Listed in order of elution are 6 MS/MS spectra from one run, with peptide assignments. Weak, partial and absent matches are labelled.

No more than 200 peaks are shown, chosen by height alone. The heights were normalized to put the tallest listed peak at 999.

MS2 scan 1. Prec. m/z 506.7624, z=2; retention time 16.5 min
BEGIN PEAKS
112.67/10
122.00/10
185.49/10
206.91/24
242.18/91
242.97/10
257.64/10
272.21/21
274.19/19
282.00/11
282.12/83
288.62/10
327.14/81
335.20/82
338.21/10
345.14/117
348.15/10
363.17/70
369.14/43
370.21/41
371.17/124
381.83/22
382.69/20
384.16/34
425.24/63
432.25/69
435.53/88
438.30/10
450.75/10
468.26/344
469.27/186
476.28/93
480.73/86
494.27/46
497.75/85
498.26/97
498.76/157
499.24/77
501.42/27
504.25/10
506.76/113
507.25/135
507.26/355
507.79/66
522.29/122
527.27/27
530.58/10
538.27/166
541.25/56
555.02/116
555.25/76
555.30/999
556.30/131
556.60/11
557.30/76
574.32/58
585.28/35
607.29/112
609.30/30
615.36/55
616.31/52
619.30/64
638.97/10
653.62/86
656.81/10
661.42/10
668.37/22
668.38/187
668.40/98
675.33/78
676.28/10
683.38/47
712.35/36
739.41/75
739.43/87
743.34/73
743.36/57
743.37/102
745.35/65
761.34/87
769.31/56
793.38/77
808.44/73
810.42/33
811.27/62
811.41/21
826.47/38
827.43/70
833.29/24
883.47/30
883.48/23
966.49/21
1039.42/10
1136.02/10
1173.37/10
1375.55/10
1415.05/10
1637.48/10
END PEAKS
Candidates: {"EGSALSH(+57.02)VR": "highly likely"}
Modifications: carbamidomethylation on H7
Monoisotopic mass: 1011.5098 Da
Protein match: Protein LSM12 (LSM12, Q3MHD2)
Location: 155-163
Order taken from the database: G2-S3, V8-R9
Fragment matches: 274.19 [y2], 327.14 [b4-H2O], 345.14 [b4], 370.21 [y6²⁺], 468.26 [y3], 469.27 [y3 M+1], 494.27 [LSH(+57.02)V internal], 497.75 [prec-H2O²⁺], 506.76 [prec²⁺], 507.25 [prec²⁺ M+1], 538.27 [y4-NH3], 555.30 [y4], 668.38 [y5], 739.41 [y6], 808.44 [y7-H2O], 883.48 [y8]

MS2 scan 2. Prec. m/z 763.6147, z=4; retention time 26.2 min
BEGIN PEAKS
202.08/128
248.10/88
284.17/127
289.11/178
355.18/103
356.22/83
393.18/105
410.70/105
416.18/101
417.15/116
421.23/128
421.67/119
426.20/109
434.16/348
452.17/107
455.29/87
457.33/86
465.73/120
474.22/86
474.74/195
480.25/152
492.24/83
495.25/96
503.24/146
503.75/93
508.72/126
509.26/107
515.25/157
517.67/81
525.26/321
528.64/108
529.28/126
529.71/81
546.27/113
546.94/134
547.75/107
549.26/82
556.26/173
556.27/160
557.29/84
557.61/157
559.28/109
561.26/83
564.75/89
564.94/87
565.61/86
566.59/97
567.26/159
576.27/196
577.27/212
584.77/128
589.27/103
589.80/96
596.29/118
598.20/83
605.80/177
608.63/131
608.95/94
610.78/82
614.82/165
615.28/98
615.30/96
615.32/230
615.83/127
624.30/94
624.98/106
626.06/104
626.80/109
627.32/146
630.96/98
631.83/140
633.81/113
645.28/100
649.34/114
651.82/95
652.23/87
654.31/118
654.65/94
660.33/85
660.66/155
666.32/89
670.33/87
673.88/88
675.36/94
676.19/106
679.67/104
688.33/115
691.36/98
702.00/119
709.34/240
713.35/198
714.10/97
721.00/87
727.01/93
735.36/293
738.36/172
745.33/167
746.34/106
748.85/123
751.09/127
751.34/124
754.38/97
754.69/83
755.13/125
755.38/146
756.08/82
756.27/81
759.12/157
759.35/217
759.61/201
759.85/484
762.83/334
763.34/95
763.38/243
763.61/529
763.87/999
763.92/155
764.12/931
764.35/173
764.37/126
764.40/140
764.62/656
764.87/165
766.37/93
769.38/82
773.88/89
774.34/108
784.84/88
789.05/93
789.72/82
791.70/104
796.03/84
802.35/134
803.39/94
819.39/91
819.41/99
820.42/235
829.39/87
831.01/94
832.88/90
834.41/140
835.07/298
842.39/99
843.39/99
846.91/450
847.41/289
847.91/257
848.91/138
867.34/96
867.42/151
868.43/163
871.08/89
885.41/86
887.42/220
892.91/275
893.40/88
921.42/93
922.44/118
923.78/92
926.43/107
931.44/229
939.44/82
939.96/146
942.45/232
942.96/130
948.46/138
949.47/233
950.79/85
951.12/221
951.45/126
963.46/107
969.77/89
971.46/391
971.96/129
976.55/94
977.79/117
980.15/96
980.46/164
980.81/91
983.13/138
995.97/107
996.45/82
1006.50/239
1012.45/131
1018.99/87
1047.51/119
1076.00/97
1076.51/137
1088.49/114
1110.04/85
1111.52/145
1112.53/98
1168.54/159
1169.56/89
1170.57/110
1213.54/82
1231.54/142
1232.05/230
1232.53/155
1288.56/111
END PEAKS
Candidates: {"NSSYVHGGVDASGKPQE(+57.02)AVYGQNDIHHK": "less likely", "NSSYVHGGVDASGKPQEAVYGQND(+57.02)IHHK": "less likely", "NSSYVH(+57.02)GGVDASGKPQEAVYGQNDIHHK": "less likely"}
Fragment matches (first sequence): 202.08 [b2], 284.17 [y2], 289.11 [b3], 421.23 [y3], 434.16 [b4-H2O], 452.17 [b4], 465.73 [y8-H2O²⁺], 474.74 [y8²⁺], 508.72 [b10²⁺], 547.75 [y9-NH3²⁺], 556.27 [y9²⁺], 564.94 [y14³⁺], 605.80 [y10²⁺], 649.34 [y5], 702.00 [b20³⁺], 713.35 [y26⁴⁺], 721.00 [b21³⁺], 745.33 [b7], 746.34 [y6-NH3], 759.12 [prec-H2O⁴⁺], 759.35 [prec-NH3⁴⁺], 759.61 [prec-NH3⁴⁺ M+1], 759.85 [prec-NH3⁴⁺ M+2], 763.61 [prec⁴⁺], 763.87 [prec⁴⁺ M+1], 764.12 [prec⁴⁺ M+2], 764.37 [prec⁴⁺ M+3], 802.35 [b8], 834.41 [y23³⁺], 846.91 [y14²⁺], 847.41 [y14²⁺ M+1], 847.91 [y14²⁺ M+2], 867.42 [y24³⁺], 921.42 [b18²⁺], 931.44 [y8-NH3], 948.46 [y8], 950.79 [y26³⁺], 951.12 [y26³⁺ M+1], 951.45 [y26³⁺ M+2], 1076.00 [y19²⁺], 1076.51 [y19²⁺ M+1], 1111.52 [y9], 1112.53 [y9 M+1], 1213.54 [b13-H2O], 1231.54 [b13]

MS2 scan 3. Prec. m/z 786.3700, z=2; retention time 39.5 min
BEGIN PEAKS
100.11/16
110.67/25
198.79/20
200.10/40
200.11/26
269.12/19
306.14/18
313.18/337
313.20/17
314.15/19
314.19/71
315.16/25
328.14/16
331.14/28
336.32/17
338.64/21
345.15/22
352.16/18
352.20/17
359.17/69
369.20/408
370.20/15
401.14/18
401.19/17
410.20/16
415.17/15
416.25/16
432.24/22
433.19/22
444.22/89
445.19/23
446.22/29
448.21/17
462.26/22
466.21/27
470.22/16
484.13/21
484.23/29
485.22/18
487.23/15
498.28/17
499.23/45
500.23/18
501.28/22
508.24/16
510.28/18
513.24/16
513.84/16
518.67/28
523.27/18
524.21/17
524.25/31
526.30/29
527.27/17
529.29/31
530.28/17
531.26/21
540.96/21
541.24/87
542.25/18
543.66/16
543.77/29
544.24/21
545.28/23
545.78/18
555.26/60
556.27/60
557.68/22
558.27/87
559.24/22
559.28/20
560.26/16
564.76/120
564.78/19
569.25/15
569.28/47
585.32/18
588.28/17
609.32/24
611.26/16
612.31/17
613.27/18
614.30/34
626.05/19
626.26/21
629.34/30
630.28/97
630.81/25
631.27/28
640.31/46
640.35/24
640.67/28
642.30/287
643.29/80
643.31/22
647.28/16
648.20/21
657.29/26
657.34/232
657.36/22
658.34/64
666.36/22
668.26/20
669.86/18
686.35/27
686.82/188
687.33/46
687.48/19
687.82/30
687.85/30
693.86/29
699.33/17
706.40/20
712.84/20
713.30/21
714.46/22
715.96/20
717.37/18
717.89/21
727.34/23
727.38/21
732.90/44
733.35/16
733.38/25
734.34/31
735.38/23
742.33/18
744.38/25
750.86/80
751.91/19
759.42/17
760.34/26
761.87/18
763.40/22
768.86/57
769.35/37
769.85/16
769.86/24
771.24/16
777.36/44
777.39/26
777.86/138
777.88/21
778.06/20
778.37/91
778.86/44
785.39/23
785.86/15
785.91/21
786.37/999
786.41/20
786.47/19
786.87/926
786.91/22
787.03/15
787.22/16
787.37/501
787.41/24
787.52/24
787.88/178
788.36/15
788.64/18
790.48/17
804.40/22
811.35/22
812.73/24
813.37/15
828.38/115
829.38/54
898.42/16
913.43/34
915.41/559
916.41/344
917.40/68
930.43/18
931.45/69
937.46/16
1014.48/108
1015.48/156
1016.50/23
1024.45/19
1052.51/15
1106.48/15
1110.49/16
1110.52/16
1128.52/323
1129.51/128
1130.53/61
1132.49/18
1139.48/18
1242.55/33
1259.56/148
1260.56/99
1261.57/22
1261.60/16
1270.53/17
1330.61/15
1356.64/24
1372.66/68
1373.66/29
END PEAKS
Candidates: {"AQIMNVSWSADH(+57.02)R": "more likely than not"}
Fragment matches: 200.10 [b2], 313.18 [b3], 359.17 [IMN internal], 369.20 [y2], 370.20 [y2 M+1], 444.22 [b4], 466.21 [y3-H2O], 484.23 [y3], 487.23 [QIMN internal], 499.23 [y8-NH3²⁺], 530.28 [a5], 541.24 [b5-NH3], 555.26 [y4], 558.27 [b5], 559.28 [b5 M+1], 564.76 [y9²⁺], 629.34 [a6], 630.28 [y10²⁺], 640.31 [b6-NH3], 642.30 [y5], 657.34 [b6], 658.34 [b6 M+1], 686.82 [y11²⁺], 687.33 [y11²⁺ M+1], 687.82 [y11²⁺ M+2], 699.33 [b12²⁺], 727.34 [b7-NH3], 742.33 [y12-NH3²⁺], 744.38 [b7], 750.86 [y12²⁺], 777.36 [prec-H2O²⁺], 777.86 [prec-NH3²⁺], 778.37 [prec-NH3²⁺ M+1], 786.37 [prec²⁺], 786.87 [prec²⁺ M+1], 811.35 [y6-NH3], 828.38 [y6], 829.38 [y6 M+1], 913.43 [b8-NH3], 915.41 [y7], 916.41 [y7 M+1], 930.43 [b8], 1014.48 [y8], 1110.52 [y9-H2O], 1128.52 [y9], 1242.55 [y10-NH3], 1259.56 [y10], 1260.56 [y10 M+1], 1261.57 [y10 M+2], 1372.66 [y11], 1373.66 [y11 M+1]

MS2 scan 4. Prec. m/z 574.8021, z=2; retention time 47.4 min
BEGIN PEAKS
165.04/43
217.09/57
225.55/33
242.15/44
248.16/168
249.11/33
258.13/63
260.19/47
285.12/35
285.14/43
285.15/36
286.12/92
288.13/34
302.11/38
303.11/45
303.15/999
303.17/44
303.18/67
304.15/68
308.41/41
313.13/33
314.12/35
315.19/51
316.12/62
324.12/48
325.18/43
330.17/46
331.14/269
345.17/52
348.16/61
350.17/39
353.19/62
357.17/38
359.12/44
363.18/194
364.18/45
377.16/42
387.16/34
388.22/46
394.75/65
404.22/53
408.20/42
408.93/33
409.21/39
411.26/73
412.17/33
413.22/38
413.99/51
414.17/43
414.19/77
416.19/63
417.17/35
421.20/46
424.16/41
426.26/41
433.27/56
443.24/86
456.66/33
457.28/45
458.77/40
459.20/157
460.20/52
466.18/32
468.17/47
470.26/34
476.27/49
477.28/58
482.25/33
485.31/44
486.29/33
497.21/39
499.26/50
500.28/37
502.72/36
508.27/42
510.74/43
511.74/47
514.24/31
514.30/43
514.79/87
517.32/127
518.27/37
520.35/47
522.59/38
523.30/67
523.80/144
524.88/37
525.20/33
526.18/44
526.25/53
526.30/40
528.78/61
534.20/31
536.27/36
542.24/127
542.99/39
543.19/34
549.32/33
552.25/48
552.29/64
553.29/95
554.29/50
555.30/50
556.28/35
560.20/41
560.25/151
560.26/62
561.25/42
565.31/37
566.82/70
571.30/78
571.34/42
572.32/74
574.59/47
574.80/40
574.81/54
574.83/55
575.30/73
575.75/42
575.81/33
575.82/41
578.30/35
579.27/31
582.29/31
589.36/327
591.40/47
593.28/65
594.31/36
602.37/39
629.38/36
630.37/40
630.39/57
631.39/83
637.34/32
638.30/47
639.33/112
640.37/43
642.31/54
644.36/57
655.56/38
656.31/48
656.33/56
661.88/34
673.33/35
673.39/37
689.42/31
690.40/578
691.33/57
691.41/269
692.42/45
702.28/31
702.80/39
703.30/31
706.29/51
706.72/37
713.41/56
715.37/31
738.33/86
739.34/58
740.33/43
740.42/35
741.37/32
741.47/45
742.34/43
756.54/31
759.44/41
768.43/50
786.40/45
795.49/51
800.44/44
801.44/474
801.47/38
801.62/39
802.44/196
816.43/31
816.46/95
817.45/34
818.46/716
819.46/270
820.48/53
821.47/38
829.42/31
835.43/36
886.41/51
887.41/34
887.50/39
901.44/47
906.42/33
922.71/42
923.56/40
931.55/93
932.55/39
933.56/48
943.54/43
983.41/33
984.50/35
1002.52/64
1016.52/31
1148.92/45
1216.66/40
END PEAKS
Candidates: {"(+57.02)-C(+57.02)LQTLLDTK": "highly likely"}
Modifications: carbamidomethylation on the N-terminus and carbamidomethylation on C1
Monoisotopic mass: 1147.5907 Da
Protein match: Stalled ribosome sensor GCN1 (GCN1, Q92616)
Location: 1595-1603
Order taken from the database: T8-K9
Fragment matches: 242.15 [LQ internal], 248.16 [y2], 303.15 [a2], 304.15 [a2 M+1], 313.13 [b2-H2O], 331.14 [b2], 345.17 [y3-H2O], 363.18 [y3], 443.24 [TLLD internal], 457.28 [y8-H2O²⁺], 459.20 [b3], 460.20 [b3 M+1], 476.27 [y4], 542.24 [b4-H2O], 560.25 [b4], 561.25 [b4 M+1], 571.34 [y5-H2O], 572.32 [y5-NH3], 574.80 [prec²⁺], 589.36 [y5], 656.31 [b5-NH3], 673.33 [b5], 690.40 [y6], 691.41 [y6 M+1], 692.42 [y6 M+2], 786.40 [b6], 800.44 [y7-H2O], 801.44 [y7-NH3], 802.44 [y7-NH3 M+1], 818.46 [y7], 819.46 [y7 M+1], 901.44 [b7], 931.55 [y8], 932.55 [y8 M+1]

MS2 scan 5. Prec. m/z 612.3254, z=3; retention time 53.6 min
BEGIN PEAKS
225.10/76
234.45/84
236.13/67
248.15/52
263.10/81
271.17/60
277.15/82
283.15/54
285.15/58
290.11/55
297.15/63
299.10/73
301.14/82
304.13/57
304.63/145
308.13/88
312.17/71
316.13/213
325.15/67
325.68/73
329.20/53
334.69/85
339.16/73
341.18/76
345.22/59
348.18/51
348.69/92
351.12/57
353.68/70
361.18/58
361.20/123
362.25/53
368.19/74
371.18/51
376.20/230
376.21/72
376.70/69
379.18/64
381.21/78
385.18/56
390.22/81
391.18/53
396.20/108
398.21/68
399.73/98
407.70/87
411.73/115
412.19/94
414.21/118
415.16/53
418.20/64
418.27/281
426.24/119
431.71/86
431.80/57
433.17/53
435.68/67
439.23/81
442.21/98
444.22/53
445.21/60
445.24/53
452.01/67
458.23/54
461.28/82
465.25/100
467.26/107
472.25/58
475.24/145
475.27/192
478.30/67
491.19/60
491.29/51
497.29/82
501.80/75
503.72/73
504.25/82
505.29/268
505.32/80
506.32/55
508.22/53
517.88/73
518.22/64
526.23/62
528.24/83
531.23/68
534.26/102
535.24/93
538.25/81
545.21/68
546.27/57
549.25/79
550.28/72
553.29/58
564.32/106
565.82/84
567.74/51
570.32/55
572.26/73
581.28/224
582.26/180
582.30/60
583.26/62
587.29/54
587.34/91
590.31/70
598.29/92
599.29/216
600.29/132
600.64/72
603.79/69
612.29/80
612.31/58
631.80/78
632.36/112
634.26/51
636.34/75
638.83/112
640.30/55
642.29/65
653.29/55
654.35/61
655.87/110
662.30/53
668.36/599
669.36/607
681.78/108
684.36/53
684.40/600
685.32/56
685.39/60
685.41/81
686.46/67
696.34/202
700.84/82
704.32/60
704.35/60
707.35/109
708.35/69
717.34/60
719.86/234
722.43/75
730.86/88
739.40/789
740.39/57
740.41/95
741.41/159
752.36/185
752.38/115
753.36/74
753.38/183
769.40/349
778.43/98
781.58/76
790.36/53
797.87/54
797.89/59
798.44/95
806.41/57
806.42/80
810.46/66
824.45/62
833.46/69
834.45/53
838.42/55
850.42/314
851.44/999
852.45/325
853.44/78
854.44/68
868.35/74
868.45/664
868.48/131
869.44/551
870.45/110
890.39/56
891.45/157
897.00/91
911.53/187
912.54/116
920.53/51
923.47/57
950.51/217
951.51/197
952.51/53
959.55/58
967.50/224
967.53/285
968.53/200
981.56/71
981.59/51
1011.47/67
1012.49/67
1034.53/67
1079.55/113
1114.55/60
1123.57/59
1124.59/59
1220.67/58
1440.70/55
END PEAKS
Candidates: {"(+57.02)-QLYHLGVVEAYSGLTK": "about even", "QLYH(+57.02)LGVVEAYSGLTK": "less likely"}
Fragment matches (first sequence): 271.17 [a2], 325.68 [y6-H2O²⁺], 334.69 [y6²⁺], 348.18 [b5-NH3²⁺], 361.20 [y7-H2O²⁺], 376.20 [b6-H2O²⁺], 376.70 [b6-H2O²⁺ M+1], 418.27 [y4], 444.22 [b3-H2O], 445.21 [b3-NH3], 475.27 [b8-H2O²⁺], 505.29 [y5], 553.29 [y11-H2O²⁺], 581.28 [b4-H2O], 582.26 [b4-NH3], 599.29 [b4], 600.29 [b4 M+1], 668.36 [y6], 700.84 [b12-NH3²⁺], 739.40 [y7], 741.41 [a6], 752.36 [b6-NH3], 769.40 [b6], 850.42 [y8-H2O], 851.44 [b7-NH3], 852.45 [b7-NH3 M+1], 853.44 [b7-NH3 M+2], 868.45 [y8], 868.48 [b7], 869.44 [y8 M+1], 870.45 [y8 M+2], 950.51 [b8-NH3], 951.51 [b8-NH3 M+1], 952.51 [b8-NH3 M+2], 967.50 [y9], 967.53 [b8], 968.53 [b8 M+1], 1079.55 [b9-NH3]

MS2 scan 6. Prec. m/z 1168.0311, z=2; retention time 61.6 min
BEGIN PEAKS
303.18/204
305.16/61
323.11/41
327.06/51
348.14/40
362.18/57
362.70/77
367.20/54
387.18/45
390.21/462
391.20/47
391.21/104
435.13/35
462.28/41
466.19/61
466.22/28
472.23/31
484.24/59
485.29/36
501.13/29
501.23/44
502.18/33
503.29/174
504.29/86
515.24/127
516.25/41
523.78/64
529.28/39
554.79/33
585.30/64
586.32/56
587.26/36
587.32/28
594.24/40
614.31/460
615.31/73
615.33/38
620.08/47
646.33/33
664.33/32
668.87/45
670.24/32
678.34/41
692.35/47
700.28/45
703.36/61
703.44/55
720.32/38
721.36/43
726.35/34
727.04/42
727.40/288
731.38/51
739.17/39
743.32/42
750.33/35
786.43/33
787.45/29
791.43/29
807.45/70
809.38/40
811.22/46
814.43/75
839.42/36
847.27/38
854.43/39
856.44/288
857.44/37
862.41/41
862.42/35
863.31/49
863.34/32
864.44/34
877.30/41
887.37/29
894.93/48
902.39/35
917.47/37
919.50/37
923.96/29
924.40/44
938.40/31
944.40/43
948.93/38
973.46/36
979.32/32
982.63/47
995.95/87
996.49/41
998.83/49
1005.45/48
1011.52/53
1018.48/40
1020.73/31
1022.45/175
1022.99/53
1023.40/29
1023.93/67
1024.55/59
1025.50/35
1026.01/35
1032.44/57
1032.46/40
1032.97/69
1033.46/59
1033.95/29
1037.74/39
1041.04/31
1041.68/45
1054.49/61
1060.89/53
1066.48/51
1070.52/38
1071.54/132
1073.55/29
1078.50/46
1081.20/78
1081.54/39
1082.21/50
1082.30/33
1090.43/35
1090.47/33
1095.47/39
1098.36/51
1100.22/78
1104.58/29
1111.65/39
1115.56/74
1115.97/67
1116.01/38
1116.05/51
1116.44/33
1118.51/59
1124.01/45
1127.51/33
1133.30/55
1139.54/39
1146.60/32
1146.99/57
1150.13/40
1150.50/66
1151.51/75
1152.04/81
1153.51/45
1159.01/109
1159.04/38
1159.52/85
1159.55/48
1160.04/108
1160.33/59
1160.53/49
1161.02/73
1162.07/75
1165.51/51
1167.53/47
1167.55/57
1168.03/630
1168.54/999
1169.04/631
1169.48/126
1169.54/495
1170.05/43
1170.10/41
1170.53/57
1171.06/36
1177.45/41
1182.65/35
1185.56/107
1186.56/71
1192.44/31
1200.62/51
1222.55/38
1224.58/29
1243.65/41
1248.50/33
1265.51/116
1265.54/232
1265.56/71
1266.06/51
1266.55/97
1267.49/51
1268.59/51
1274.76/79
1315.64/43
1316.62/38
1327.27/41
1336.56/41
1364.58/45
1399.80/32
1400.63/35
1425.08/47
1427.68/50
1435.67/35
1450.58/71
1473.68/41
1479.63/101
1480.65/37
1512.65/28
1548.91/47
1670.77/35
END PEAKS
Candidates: {"(+57.02)-TLDQVLEDVDQC(+57.02)C(+57.02)QALSQR": "more likely than not"}
Fragment matches: 303.18 [y2], 390.21 [y3], 391.21 [y3 M+1], 503.29 [y4], 504.29 [y4 M+1], 515.24 [b4], 516.25 [b4 M+1], 586.32 [a5], 587.32 [a5 M+1], 614.31 [b5], 727.40 [b6], 856.44 [b7], 857.44 [b7 M+1], 862.41 [y7], 902.39 [y15-NH3²⁺], 1022.45 [y8], 1023.93 [y17-NH3²⁺], 1032.44 [y17²⁺], 1070.52 [b9], 1150.50 [y9], 1151.51 [y9 M+1], 1159.04 [prec-H2O²⁺], 1159.55 [prec-H2O²⁺ M+1], 1168.03 [prec²⁺], 1168.54 [prec²⁺ M+1], 1169.04 [prec²⁺ M+2], 1169.54 [prec²⁺ M+3], 1185.56 [b10], 1186.56 [b10 M+1], 1248.50 [y10-NH3], 1265.54 [y10], 1266.55 [y10 M+1], 1479.63 [y12]

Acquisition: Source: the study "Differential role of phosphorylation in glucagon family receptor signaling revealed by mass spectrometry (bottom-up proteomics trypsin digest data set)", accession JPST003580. organism=Homo sapiens. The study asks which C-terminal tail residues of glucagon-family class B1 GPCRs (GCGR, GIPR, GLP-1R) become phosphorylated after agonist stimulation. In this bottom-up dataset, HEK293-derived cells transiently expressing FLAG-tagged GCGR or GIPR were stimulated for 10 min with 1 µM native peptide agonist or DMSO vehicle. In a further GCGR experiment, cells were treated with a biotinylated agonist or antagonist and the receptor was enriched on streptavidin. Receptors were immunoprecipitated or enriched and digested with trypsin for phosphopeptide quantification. The sample: strain: FreeStyle 293-F; material: cells; treatment: biotinylated GCGR agonist; dose: 1 µM; time: 10 min. Enzymatic digestion was performed using trypsin.